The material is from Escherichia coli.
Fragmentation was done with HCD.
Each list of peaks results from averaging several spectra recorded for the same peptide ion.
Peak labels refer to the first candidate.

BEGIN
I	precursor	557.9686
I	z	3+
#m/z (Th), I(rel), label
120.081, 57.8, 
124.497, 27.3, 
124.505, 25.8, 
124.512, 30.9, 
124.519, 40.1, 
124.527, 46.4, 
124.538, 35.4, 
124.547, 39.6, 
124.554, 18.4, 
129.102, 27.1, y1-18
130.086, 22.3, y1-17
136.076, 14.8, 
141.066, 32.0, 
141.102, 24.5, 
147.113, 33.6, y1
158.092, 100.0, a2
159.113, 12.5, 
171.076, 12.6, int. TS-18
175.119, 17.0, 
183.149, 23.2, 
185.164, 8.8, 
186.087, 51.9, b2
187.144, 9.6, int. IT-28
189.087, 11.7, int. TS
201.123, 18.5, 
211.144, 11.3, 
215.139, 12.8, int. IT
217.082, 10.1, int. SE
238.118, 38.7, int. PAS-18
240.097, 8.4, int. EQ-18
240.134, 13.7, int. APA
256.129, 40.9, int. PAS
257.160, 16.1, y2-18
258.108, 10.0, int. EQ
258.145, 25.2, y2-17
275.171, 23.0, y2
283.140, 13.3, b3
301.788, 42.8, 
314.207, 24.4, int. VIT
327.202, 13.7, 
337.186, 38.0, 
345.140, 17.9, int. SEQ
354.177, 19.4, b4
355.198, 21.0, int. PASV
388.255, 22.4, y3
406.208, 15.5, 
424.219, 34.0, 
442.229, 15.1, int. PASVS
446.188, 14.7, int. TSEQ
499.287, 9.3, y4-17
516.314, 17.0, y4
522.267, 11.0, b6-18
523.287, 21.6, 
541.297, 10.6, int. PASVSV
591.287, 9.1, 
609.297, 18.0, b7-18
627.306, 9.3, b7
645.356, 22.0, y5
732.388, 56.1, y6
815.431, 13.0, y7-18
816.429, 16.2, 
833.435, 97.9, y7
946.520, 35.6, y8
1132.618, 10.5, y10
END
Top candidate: NAPASVSVITSEQLQK - 99%
Chemical formula: C71H122N20O26; Explained intensity: 58%; Residues whose order the peaks leave open: N1-A2, S5-V6